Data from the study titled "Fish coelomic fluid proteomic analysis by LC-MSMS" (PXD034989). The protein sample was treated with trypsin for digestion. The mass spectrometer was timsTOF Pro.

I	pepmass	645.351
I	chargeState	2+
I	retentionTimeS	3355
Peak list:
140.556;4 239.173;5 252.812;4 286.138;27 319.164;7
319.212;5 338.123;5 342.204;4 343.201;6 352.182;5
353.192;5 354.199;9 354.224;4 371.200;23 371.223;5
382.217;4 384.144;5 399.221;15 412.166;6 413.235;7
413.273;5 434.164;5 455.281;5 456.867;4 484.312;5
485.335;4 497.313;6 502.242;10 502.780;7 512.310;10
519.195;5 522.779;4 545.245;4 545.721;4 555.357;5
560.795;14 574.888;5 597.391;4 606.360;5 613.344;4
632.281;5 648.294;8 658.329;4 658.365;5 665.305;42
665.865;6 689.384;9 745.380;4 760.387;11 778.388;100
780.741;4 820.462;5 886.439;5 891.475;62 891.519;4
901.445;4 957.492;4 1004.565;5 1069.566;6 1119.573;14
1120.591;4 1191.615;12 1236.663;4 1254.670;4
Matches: {"VADLLLYMHSK": "99%"}
Modified residues: none
Monoisotopic mass: 1288.6849 Da
Matched intensity: 59%
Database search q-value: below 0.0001
Measured neutral mass: 1288.687 Da
Order not shown by the fragments: V1-A2, H9-K11
Peaks accounted for:
y3: 371.200
y4: 502.242
y5: 665.305
y6: 778.388
y7: 891.475
y8: 1004.565
y8^2+: 502.780
y9: 1119.573
b3: 286.138
b4: 399.221
b5: 512.310
y3-18: 353.192
y6-18: 760.387
a5: 484.312
internal-DLL: 342.204
internal-ADLL: 413.235
internal-DLLL: 455.281